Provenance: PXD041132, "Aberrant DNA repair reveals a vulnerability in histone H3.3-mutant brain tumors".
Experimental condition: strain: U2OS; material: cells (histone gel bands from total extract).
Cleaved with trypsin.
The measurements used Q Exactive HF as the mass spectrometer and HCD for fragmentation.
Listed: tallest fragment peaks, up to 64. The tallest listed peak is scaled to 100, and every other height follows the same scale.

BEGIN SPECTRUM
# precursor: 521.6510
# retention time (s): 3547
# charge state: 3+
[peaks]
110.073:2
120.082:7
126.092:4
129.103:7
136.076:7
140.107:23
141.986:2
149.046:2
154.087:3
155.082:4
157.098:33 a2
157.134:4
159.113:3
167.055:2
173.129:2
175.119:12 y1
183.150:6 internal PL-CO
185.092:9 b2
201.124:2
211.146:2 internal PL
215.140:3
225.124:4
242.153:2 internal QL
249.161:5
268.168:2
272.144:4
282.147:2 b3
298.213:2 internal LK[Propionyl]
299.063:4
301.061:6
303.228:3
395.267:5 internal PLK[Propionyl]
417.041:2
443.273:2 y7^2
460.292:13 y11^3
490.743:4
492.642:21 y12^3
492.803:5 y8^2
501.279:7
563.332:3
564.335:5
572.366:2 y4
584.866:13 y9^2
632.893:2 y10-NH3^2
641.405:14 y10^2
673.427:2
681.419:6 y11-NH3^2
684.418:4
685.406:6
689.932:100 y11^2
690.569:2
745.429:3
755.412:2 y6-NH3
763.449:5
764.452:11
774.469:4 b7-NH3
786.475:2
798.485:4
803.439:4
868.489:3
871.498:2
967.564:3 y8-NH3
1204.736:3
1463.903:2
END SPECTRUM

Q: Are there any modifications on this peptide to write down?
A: Yes, this peptide has propionylation on K5.

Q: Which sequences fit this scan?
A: SPPLK[Propionyl]VLAEQLRR
Probability correct: 0.90